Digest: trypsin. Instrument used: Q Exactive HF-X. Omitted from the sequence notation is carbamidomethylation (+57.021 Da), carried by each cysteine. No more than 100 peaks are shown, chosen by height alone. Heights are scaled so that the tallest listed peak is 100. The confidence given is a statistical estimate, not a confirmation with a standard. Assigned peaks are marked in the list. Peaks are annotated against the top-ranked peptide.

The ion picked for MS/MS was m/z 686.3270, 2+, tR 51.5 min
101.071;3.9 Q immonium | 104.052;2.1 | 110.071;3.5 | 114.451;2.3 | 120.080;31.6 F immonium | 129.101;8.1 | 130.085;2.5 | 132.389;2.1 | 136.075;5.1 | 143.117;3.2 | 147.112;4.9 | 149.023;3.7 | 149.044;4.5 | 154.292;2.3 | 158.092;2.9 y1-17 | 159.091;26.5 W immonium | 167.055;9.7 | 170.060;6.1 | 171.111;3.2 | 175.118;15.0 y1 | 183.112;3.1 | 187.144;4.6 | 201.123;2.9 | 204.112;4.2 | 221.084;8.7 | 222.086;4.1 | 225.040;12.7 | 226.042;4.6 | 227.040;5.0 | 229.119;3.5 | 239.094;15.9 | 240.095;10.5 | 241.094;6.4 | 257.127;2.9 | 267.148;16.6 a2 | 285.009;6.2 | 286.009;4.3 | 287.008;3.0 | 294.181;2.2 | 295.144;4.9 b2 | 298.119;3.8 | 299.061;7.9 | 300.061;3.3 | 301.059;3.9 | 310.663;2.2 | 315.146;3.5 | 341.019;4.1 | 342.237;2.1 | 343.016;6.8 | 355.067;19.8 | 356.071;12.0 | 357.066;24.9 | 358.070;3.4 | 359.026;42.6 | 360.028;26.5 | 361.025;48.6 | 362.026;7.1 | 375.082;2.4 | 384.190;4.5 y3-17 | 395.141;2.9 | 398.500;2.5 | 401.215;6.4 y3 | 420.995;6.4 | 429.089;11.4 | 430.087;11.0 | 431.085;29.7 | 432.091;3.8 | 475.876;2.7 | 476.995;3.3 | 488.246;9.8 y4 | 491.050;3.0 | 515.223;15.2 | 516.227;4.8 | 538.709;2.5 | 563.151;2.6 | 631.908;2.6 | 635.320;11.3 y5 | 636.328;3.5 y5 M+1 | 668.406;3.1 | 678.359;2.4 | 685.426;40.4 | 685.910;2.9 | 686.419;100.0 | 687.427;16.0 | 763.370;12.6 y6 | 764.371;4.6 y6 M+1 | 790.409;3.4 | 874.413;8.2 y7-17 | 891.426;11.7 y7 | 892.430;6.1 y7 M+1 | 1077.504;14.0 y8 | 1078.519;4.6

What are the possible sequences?
FFWQQFSPER
Conf.: 0.99